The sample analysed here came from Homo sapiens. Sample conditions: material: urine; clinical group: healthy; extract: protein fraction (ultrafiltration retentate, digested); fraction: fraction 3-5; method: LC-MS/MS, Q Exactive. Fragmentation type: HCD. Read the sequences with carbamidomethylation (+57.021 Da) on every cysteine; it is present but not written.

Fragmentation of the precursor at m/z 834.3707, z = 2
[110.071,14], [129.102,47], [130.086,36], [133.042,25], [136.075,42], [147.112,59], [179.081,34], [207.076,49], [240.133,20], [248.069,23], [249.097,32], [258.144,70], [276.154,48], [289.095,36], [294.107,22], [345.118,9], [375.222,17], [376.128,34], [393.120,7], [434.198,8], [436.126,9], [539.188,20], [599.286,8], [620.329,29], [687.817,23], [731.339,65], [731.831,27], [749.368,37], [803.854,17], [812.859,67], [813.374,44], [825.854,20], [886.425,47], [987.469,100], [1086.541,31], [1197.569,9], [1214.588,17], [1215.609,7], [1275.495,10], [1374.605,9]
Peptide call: (+43.01)-YSCQVTHEGSTVEK (prob. 99%)
Elemental formula: C68H106N20O27S; Calculated mass: 1666.7257 Da; Precursor error: +0.7 ppm; Bond coverage: 11 of 13; Precursor neutral mass: 1666.727 Da
Annotation:
ion	m/z
imm. H	110.071
y1-H2O	129.102
y1-NH3	130.086
imm. C(cam)	133.042
imm. Y	136.075
y1	147.112
a1	179.081
b1	207.076
int. SC	248.069
y2-H2O	258.144
y2	276.154
int. CQ	289.095
b2	294.107
y3	375.222
int. SCQ	376.128
b3-H2O	436.126
y11-NH3++	599.286
y6	620.329
y12++	687.817
y13++	731.339
y7	749.368
precursor-NH3++	825.854
y8	886.425
y9	987.469
y10	1086.541
y11-NH3	1197.569
y11	1214.588
b11-H2O	1275.495